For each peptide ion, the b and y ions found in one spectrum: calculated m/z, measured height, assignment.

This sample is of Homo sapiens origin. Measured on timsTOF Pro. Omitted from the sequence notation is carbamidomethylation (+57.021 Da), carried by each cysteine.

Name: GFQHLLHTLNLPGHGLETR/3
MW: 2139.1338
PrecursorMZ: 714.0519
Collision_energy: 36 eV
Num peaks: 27
356.6905 40 y_6++
417.2245 34 b_7++
433.7276 43 y_8++
470.2146 28 b_4+
518.2933 32 y_4+
524.2903 76 b_9++
575.3148 43 y_5+
581.3118 40 b_10++
583.2987 12 b_5+
637.8538 28 b_11++
696.3828 19 b_6+
712.3737 25 y_6+
714.8910 62 b_13++
722.8864 23 y_13++
769.3951 27 y_7+
833.4417 20 b_7+
835.9705 23 y_15++
866.4479 89 y_8+
868.4732 25 b_16++
904.4999 100 y_16++
934.4894 8 b_8+
979.5320 21 y_9+
1047.5735 29 b_9+
1093.5748 13 y_10+
1161.6163 28 b_10+
1206.6589 20 y_11+
1274.7004 21 b_11+

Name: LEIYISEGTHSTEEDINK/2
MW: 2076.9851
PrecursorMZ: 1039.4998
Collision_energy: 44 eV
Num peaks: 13
356.2180 100 b_3+
374.2398 89 y_3+
489.2667 75 y_4+
519.2813 46 b_4+
618.3093 58 y_5+
632.3654 32 b_5+
747.3519 52 y_6+
848.3996 29 y_7+
935.4316 50 y_8+
1072.4906 79 y_9+
1230.5597 78 y_11+
1230.6001 43 b_11+
1446.6343 89 y_13+

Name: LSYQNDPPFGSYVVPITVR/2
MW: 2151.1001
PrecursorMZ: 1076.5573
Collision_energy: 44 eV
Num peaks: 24
364.1867 5 b_3+
375.2350 15 y_3+
488.3191 5 y_4+
492.2453 8 b_4+
585.3719 100 y_5+
606.2882 12 b_5+
684.4403 32 y_6+
721.3151 36 b_6+
783.5087 8 y_7+
818.3679 7 b_7+
915.4207 9 b_8+
946.5720 8 y_8+
1033.6040 8 y_9+
1062.4891 7 b_9+
1090.6255 7 y_10+
1119.5105 5 b_10+
1206.5426 6 b_11+
1237.6940 3 y_11+
1334.7467 6 y_12+
1431.7994 7 y_13+
1468.6743 5 b_13+
1546.8264 8 y_14+
1567.7427 6 b_14+
1660.8694 6 y_15+

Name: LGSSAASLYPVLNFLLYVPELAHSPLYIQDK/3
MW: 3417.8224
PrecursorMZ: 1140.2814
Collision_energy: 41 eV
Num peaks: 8
416.2140 100 b_5+
574.2831 59 b_7+
687.3672 78 b_8+
850.4305 43 b_9+
1187.1462 47 y_20++
1285.2069 59 y_22++
1366.7385 93 y_23++
1502.3152 80 y_26++

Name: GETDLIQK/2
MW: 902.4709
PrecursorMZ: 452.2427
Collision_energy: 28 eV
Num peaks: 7
275.1714 64 y_2+
388.2554 69 y_3+
403.1460 46 b_4+
501.3395 77 y_4+
616.3665 65 y_5+
629.3141 42 b_6+
717.4141 100 y_6+

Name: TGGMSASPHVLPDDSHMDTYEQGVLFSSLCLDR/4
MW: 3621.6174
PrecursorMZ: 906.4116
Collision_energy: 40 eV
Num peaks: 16
434.1704 65 b_5+
563.2606 38 y_4+
676.3447 51 y_5+
689.2923 100 b_8+
763.3767 88 y_6+
850.4088 64 y_7+
918.3880 50 b_18++
925.4196 38 b_10+
997.4771 57 y_8+
1038.5037 37 b_11+
1110.5612 50 y_9+
1114.9648 75 b_21++
1207.5048 45 b_23++
1244.5414 62 y_21++
1257.0391 68 b_24++
1313.5811 40 b_25++

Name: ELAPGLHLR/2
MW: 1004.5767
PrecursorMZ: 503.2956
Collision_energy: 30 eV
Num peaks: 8
288.2030 33 y_2+
314.1711 2 b_3+
425.2619 24 y_3+
538.3460 23 y_4+
595.3674 58 y_5+
692.4202 100 y_6+
763.4573 54 y_7+
876.5414 26 y_8+

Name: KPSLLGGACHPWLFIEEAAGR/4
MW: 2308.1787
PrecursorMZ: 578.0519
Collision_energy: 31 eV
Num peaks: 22
303.1775 61 y_3+
374.2146 59 y_4+
426.2711 48 b_4+
503.2572 100 y_5+
503.2718 30 y_9++
539.3552 28 b_5+
559.7924 51 b_11++
596.3766 49 b_6+
632.2998 62 y_6+
644.8379 68 y_11++
652.8320 62 b_12++
653.3981 36 b_7+
709.3741 52 b_13++
745.3839 40 y_7+
782.9083 73 b_14++
884.4658 72 b_9+
885.9227 49 y_16++
892.4523 38 y_8+
903.9716 32 b_16++
968.4929 79 b_17++
1021.5248 29 b_10+
1288.6685 23 y_11+

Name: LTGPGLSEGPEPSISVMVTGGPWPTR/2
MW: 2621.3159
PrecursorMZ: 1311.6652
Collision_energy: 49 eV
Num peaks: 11
426.2347 73 b_5+
539.3188 44 b_6+
656.3515 64 y_5+
713.3729 100 y_6+
755.3934 74 b_8+
770.3944 41 y_7+
812.4149 8 b_9+
1038.5103 27 b_11+
1101.5510 47 y_10+
1422.7111 48 b_15+
1584.8203 18 y_15+

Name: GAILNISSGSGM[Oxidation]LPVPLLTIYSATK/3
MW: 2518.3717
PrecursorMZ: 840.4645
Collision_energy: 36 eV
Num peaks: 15
355.2340 35 b_4+
406.2296 44 y_4+
469.2769 45 b_5+
553.8264 100 y_10++
569.2930 29 y_5+
582.3610 38 b_6+
682.3770 54 y_6+
708.4291 69 y_13++
756.4250 54 b_8+
813.4465 51 b_9+
896.5088 34 y_8+
957.5000 26 b_11+
1106.6456 75 y_10+
1217.6195 33 b_13+
1623.8774 55 b_17+

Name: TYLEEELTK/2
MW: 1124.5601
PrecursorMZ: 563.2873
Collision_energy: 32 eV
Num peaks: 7
265.1183 82 b_2+
378.2024 44 b_3+
490.2871 100 y_4+
619.3297 87 y_5+
748.3723 97 y_6+
861.4564 56 y_7+
1024.5198 71 y_8+

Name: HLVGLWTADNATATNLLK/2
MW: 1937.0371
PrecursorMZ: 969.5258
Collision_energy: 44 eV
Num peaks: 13
407.2401 45 b_4+
520.3242 99 b_5+
588.3715 43 y_5+
706.4035 100 b_6+
760.4564 29 y_7+
878.4883 65 b_8+
945.5364 62 y_9+
1060.5634 14 y_10+
1178.5953 54 b_11+
1232.6481 47 y_12+
1418.7274 65 y_13+
1565.7706 48 b_15+
1687.9014 43 y_16+

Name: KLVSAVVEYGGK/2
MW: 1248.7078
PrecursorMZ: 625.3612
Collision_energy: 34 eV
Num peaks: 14
261.1557 100 y_3+
424.2191 62 y_4+
499.3239 82 b_5+
553.2617 99 y_5+
598.3923 46 b_6+
652.3301 74 y_6+
751.3985 63 y_7+
822.4356 68 y_8+
826.5033 30 b_8+
909.4677 91 y_9+
989.5666 54 b_9+
1008.5360 48 y_10+
1046.5880 34 b_10+
1121.6201 35 y_11+